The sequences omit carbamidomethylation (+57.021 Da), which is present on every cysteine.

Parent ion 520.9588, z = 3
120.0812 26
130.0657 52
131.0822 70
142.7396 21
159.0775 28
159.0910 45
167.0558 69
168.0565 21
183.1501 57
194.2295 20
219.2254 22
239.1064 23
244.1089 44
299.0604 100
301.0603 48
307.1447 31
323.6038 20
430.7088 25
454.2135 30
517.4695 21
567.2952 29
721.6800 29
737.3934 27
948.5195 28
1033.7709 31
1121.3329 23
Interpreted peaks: [(131.08, "a2"), (159.09, "Imm-W"), (307.14, "y2"), (454.21, "y3"), (567.30, "y4"), (159.08, "b2"), (737.39, "y6"), (120.08, "Imm-F")]
Putative peptide: SAGWVIPIGLLFCK - 0.90
Modifications: only the fixed ones
Calculated monoisotopic mass: 1559.8534 Da
Backbone bonds with an ion: 5 of 13

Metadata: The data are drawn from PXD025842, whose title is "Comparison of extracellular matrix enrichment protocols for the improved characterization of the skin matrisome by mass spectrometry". Material from Mus musculus was analysed. The study compares four protocols for enriching extracellular matrix proteins from mouse back skin (compartmental enrichment, chemical decellularization, enzymatic decellularization with phospholipase A2, and detergent solubility profiling) against total skin lysates. Each protocol yields several sequential extraction-buffer fractions plus an insoluble pellet, all analysed by proteomics. Three mice were processed in parallel with all protocols. Conditions of this sample: material: back skin; extract: enzymatic decellularization (phospholipase A2). The protease here was trypsin. Instrument of acquisition: Q Exactive HF.